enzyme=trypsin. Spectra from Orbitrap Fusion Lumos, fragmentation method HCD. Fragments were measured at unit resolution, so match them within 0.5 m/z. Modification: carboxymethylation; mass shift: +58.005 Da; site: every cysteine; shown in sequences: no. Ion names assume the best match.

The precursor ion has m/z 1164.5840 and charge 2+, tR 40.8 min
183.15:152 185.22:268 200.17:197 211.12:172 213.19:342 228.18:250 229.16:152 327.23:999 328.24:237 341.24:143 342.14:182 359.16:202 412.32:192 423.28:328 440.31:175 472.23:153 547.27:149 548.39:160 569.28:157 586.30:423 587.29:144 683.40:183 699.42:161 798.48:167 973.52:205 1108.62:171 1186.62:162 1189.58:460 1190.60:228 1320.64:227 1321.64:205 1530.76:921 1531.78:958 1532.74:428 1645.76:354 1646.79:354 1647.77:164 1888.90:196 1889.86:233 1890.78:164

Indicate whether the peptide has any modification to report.
No, none.

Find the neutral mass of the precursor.
Take the m/z, subtract 1.00728, multiply what remains by 2, and you get 2327.153 Da.

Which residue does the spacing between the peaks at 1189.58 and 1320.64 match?
Between the peaks lies a gap of 131.06, matching methionine (M), for which the residue mass is 131.04.

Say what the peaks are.
mz,ion
423.28,y3 +YIK
586.30,y4 +Y
699.42,y5 +L
973.52,y7 +CL
1189.58,y9 +SE
1320.64,y10 +M
1530.76,y12 +PL
1645.76,y13 +D
1888.90,y15 +NE
213.19,b2 +LV
327.23,b3 +N
440.31,b4 +L
683.40,b6 +NE
798.48,b7 +D
569.28,y4-NH3
185.22,a2
412.32,a4
587.29,y4 isotope
1190.60,y9 isotope
1321.64,y10 isotope
1531.78,y12 isotope
1646.79,y13 isotope
1889.86,y15 isotope

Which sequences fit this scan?
LVNLNEDPLMSECLLYYIK (confidence 0.99)

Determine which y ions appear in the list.
y3, y4, y5, y7, y9, y10, y12, y13 and y15.

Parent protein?
Kinesin-like protein KIF1A (Kif1a, P33173), residues 494 to 512 (not unique: other genes encoding it, 1).

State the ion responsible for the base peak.
The peak at m/z 327.23 belongs to b3, i.e. the first 3 residues (LVN), charge 1+.